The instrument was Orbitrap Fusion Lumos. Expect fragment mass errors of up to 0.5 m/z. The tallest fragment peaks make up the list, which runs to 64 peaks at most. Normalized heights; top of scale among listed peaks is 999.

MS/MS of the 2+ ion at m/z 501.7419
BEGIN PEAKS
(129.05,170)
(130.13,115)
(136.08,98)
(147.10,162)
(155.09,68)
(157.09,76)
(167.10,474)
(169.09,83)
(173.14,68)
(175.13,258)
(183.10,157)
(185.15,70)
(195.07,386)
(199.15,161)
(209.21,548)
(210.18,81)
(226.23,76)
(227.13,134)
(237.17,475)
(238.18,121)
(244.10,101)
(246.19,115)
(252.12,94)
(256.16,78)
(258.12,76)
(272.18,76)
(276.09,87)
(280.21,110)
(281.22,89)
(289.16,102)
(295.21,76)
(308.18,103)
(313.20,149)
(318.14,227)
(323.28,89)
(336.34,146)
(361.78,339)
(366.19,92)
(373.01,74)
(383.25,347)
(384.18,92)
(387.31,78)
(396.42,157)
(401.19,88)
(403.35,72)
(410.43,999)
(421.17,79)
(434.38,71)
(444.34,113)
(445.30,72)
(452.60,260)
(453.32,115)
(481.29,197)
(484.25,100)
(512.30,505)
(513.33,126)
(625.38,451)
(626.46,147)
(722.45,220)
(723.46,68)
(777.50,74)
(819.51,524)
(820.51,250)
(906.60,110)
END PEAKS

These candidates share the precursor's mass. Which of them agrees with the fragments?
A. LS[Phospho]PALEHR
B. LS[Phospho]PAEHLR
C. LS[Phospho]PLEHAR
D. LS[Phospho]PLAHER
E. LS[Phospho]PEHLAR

C fits best.

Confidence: secure
Annotated peaks: {"175.13": "y1", "246.19": "y2", "383.25": "y3", "512.30": "y4", "625.38": "y5", "313.20": "y5^2", "722.45": "y6", "361.78": "y6^2", "157.09": "y1-H2O", "396.42": "y7-H3PO4^2", "183.10": "b2-H3PO4", "280.21": "b3-H3PO4", "384.18": "y3 iso1", "513.33": "y4 iso1", "626.46": "y5 iso1", "723.46": "y6 iso1"}